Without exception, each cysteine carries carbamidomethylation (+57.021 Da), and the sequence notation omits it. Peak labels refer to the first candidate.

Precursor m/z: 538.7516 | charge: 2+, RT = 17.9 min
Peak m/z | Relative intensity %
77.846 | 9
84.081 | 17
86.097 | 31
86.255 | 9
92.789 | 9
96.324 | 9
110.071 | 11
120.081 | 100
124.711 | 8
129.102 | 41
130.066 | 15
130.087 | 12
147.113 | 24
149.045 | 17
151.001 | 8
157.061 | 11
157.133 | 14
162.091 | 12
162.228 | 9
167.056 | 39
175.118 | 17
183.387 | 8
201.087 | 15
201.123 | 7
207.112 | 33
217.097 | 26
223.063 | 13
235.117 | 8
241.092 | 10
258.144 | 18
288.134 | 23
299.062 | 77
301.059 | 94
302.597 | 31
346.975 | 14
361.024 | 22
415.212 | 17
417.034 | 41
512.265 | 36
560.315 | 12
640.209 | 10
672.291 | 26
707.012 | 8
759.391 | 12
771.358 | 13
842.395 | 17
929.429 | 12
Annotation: imm(F) 120.081, y1-H2O 129.102, y4 512.265, a2 207.112, b2-H2O 217.097, y5 672.291, y1 147.113, b3-H2O 288.134, int. SAV 258.144, y3 415.212, imm(K-NH3) 84.081, y7 842.395, y6 771.358, y1-NH3 130.087, y8 929.429, imm(H) 110.071
Candidate: FSAVCPHMK
Confidence: 90%
Also possible: none found
Modified residues: only the fixed ones
Calculated mass: 1075.4943 Da
Mass error: -5.3 ppm
Cleavages seen: 7 of 8
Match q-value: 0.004
Organism: Aspergillus brasiliensis
Observed mass: 1075.489 Da
Order not fixed by the main ion series: H7-M8

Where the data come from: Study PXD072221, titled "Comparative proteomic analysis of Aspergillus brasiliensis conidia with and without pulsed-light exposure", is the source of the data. Sample species: Aspergillus brasiliensis CBS 101740. Sample details: strain: CBS 101740; material: conidia; treatment: untreated control; dose: 0 J/cm2. The protease used was trypsin. Data acquired on Q Exactive HF.